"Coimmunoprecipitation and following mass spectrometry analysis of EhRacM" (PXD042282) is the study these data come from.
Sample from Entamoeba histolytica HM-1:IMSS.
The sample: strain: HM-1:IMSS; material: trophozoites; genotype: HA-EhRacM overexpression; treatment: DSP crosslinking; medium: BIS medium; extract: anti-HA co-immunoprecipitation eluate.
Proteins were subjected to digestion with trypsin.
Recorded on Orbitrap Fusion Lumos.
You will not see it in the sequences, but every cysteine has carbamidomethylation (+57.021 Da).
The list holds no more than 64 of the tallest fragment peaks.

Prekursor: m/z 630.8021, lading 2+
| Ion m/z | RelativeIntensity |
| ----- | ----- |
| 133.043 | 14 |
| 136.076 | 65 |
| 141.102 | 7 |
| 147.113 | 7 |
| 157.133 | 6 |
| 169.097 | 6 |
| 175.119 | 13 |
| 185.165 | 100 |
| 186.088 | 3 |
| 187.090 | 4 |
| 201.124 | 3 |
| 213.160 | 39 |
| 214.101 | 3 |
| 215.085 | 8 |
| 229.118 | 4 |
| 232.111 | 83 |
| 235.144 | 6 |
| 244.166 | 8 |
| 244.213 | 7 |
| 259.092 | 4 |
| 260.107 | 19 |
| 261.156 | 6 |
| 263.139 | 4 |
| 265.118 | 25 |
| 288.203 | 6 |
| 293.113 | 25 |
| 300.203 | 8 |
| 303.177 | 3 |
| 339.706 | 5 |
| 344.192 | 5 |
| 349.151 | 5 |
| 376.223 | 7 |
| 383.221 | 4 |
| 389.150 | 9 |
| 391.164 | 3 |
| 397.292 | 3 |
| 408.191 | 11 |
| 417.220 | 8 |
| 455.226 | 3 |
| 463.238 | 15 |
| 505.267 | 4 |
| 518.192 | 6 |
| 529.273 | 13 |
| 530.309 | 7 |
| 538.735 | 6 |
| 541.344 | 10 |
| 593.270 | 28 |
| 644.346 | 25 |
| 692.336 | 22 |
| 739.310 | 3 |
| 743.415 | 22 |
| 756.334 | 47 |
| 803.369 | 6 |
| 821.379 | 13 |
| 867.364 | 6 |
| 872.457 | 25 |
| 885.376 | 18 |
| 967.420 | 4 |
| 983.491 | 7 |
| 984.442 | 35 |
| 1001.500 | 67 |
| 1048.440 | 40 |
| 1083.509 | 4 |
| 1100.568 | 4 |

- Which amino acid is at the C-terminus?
  It is arginine (R).

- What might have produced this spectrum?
  CVEEVNLNQR
Confidence: confident

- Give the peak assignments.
  133.043 -> a1, 175.119 -> y1, 232.111 -> a2, 260.107 -> b2, 303.177 -> y2, 389.150 -> b3, 417.220 -> y3, 518.192 -> b4, 530.309 -> y4, 644.346 -> y5, 743.415 -> y6, 872.457 -> y7, 983.491 -> y8-H2O, 1001.500 -> y8, 1100.568 -> y9
Likely interfering peptide: LVYEYGQM[Oxidation]NK (2+, m/z 630.80): 147.113 -> y1, 213.160 -> b2, 261.156 -> y2, 376.223 -> b3, 408.191 -> y3, 505.267 -> b4, 593.270 -> y5, 756.334 -> y6, 885.376 -> y7, 1048.440 -> y8